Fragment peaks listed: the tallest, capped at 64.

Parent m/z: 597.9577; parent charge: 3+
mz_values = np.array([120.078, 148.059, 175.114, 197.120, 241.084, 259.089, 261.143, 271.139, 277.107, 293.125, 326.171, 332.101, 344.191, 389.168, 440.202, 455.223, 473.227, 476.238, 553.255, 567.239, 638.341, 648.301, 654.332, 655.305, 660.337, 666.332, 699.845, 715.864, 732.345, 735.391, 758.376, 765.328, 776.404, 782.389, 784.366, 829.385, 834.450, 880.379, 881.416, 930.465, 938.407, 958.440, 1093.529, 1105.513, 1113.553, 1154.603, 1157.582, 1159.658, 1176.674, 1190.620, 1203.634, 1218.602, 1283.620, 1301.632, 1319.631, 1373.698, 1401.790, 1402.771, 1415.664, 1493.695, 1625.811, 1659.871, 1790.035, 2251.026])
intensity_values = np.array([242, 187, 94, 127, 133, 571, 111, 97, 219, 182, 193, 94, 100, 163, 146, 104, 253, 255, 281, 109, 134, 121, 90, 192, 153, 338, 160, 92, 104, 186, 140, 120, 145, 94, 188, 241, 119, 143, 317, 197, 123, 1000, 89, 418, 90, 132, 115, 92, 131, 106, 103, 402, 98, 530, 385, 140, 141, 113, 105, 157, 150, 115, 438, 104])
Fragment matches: 148.059 y1 | 277.107 y2 | 473.227 y4 | 834.450 y7 | 666.332 b6 | 829.385 b7 | 958.440 b8 | 1105.513 b9 | 553.255 b9++ | 1218.602 b10 | 1319.631 b11 | 660.337 b11++ | 758.376 b13++ | 259.089 y2-H2O | 455.223 y4-H2O | 648.301 b6-H2O | 1301.632 b11-H2O | 699.845 b12-H2O++ | 638.341 a6 | 326.171 internal PVE | 120.078 imm. F
Candidate: GPRPEEYEFLTPVEE
Estimated probability: 99%
Lower-ranked matches: none
Mods: none | Molecular formula: C81H118N18O28 | Calculated monoisotopic mass: 1790.8363 Da | Intensity explained: 51% | Cleavages seen: 8 of 14 | Source protein: Rho GDP-dissociation inhibitor 2 (ARHGDIB, P52566) | Position in protein: 147-161 | Taxon: Homo sapiens | Observed mass: 1790.851 Da | Order taken from the database: G1-E6, P12-V13

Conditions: This one is from Homo sapiens. Sample conditions: run type: fraction series; strain: IHW09023; material: HLA-homozygous B lymphoblastoid cells; medium: RPMI with 15% fetal bovine serum and sodium pyruvate; extract: HLA-DQ-bound peptides (SPVL3 antibody affinity eluate); fraction: RP-HPLC fraction 23. There was no protease digestion in this experiment. The spectra were recorded on TripleTOF 5600.